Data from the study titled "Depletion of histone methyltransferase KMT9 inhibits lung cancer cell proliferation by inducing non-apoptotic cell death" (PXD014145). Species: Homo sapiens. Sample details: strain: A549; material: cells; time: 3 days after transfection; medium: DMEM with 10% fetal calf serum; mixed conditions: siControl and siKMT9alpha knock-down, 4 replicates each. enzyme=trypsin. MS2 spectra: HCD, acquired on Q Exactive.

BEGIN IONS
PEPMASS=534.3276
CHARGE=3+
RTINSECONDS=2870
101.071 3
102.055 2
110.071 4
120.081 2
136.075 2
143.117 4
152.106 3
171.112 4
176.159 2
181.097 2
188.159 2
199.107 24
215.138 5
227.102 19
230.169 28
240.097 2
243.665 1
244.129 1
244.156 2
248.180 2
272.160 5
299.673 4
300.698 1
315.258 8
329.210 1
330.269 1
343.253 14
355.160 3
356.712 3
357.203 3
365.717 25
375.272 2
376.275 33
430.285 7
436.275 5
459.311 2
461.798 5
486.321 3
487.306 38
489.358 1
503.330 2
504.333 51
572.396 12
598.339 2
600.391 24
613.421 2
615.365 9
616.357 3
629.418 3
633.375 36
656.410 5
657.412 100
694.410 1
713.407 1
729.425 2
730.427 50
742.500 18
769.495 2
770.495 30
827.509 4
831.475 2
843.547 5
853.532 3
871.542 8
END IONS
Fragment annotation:
376.275 → y1 +K[TMT6plex]
504.333 → y2 +Q
633.375 → y3 +E
730.427 → y4 +P
365.717 → y4^2
831.475 → y5 +T
343.253 → b1 +[TMT6plex]-I
430.285 → b2 +S
487.306 → b3 +G
600.391 → b4 +L
657.412 → b5 +G
770.495 → b6 +L
871.542 → b7 +T
486.321 → y2-H2O
244.156 → y2-NH3^2
615.365 → y3-H2O
713.407 → y4-NH3
356.712 → y4-H2O^2
357.203 → y4-NH3^2
853.532 → b7-H2O
315.258 → a1
459.311 → a3
572.396 → a4
629.418 → a5
742.500 → a6
843.547 → a7
143.117 → int(GL-CO)
171.112 → int(GL)
181.097 → int(TP-H2O)
199.107 → int(TP)
215.138 → int(LT)
227.102 → int(PE)
272.160 → int(GLT)
355.160 → int(PEQ)
101.071 → Imm-Q
102.055 → Imm-E
230.169 → cleaved tag
Interpretation: [TMT6plex]-ISGLGLTPEQK[TMT6plex] 99%
Modifications: a TMT 6/10/11-plex tag on the N-terminus and a TMT 6/10/11-plex tag on K11
Elemental formula: C66[13C]8H127N15[15N]2O21
Monoisotopic mass: 1599.9602 Da
Error: +0.5 ppm
Explained intensity: 90%
From protein: Apoptosis-inducing factor 1, mitochondrial (AIFM1, O95831)
Location: 99-109
Organism: Homo sapiens
Order not shown by the fragments: none